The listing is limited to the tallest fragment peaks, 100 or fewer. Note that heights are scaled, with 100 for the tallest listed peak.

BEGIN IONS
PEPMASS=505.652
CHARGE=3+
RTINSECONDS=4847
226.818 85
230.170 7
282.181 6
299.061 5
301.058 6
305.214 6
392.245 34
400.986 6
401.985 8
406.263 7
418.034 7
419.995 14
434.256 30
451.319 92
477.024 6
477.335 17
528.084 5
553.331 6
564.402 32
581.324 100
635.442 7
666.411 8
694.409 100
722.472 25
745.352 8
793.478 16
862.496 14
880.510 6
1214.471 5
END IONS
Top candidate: (+304.21)-EFIVSALK(+304.21)
Probability correct: 0.99
PTMs: a TMTpro tag on the N-terminus and a TMTpro tag on K8 | Molecular formula: C59[13C]14H121N11[15N]4O18 | Calculated monoisotopic mass: 1513.9365 Da | Cleavages seen: 7 of 7 | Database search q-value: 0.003 | Source protein: Acetoacetate metabolism regulatory protein atoC (atoC, Q6MMW8) | Protein positions: 425-432
Matched peaks:
  305.21 tag ion
  406.26 a1
  434.26 b1
  451.32 y1
  553.33 a2
  564.40 y2
  581.32 b2
  635.44 y3
  666.41 a3
  694.41 b3
  722.47 y4
  793.48 b4
  862.50 b5-H2O
  880.51 b5

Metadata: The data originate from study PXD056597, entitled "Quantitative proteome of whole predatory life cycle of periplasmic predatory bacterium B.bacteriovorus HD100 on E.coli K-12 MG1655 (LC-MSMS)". The sample was prepared from Bdellovibrio bacteriovorus HD100. Conditions of this sample: strain: HD100 and K-12 MG1655; material: cell pellet; genotype: wild type; medium: Ca/HEPES buffer. Protease for the digest: trypsin. Tandem mass spectra were obtained on Orbitrap Fusion Lumos.